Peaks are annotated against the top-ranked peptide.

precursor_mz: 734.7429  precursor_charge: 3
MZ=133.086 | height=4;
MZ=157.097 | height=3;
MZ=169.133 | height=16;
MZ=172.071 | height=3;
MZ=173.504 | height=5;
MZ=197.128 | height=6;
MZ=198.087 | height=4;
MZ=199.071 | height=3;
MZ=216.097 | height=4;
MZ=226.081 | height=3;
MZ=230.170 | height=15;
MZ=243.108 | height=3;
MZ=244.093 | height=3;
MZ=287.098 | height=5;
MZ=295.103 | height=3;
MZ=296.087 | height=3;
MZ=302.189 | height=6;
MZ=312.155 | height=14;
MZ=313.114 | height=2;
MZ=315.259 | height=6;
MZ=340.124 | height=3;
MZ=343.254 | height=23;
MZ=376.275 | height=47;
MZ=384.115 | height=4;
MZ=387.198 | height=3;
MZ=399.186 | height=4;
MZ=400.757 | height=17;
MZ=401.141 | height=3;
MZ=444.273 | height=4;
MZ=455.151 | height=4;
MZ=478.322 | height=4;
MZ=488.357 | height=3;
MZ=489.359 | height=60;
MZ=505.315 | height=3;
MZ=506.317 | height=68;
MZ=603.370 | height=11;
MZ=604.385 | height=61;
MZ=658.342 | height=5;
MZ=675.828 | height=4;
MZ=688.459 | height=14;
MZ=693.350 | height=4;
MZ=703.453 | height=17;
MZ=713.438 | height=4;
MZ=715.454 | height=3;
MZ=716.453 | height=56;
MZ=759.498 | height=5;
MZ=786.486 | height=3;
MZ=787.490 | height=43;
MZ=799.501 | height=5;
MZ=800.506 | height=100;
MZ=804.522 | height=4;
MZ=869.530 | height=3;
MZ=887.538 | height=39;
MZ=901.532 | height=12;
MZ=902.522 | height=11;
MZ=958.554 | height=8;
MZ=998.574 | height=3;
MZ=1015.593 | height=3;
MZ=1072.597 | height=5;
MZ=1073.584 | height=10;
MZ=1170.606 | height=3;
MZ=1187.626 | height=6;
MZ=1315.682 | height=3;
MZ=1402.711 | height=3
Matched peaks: 169.133 [int. PV-CO], 172.071 [int. NG], 197.128 [int. PV], 198.087 [int. QS-H2O], 216.097 [int. QS], 230.170 [whole tag], 243.108 [int. ANG], 244.093 [int. N[Deamidated]Q], 287.098 [int. GNN[Deamidated]], 312.155 [int. PVD], 315.259 [a1], 343.254 [b1], 376.275 [y1], 399.186 [int. SPVD], 400.757 [y5²⁺], 401.141 [int. NGNN[Deamidated]], 444.273 [y6²⁺], 478.322 [a2], 489.359 [y2], 506.317 [b2], 603.370 [b3], 604.385 [y3], 688.459 [a4], 703.453 [y4], 716.453 [b4], 759.498 [a5], 787.490 [b5], 800.506 [y5], 869.530 [y6-H2O], 887.538 [y6], 901.532 [b6], 958.554 [b7], 998.574 [y7-NH3], 1015.593 [y7], 1072.597 [b8], 1170.606 [b9-NH3], 1187.626 [b9], 1315.682 [b10], 1402.711 [b11]
Suggested sequence: [TMT6plex]-LYPIANGNN[Deamidated]QSPVDIK[TMT6plex]
Match probability: 0.50
Alternative assignments: [TMT6plex]-LYPIANGN[Deamidated]NQSPVDIK[TMT6plex], probability 0.45
Too few site-determining ions to place the modification firmly.

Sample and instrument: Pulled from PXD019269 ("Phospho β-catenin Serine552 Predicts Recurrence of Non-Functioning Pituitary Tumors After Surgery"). The analysed material came from Homo sapiens. Experimental condition: material: pituitary tumour tissue; clinical group: non-functioning pituitary tumour; extract: TiO2 phosphopeptide enrichment; tmt channels: non-invasive/non-recurrent (126), invasive (127, 129), recurrent (130); fraction: bRPLC fraction 2. Protease used: trypsin. Mass spectrometer: LTQ Orbitrap. Fragmentation method: HCD.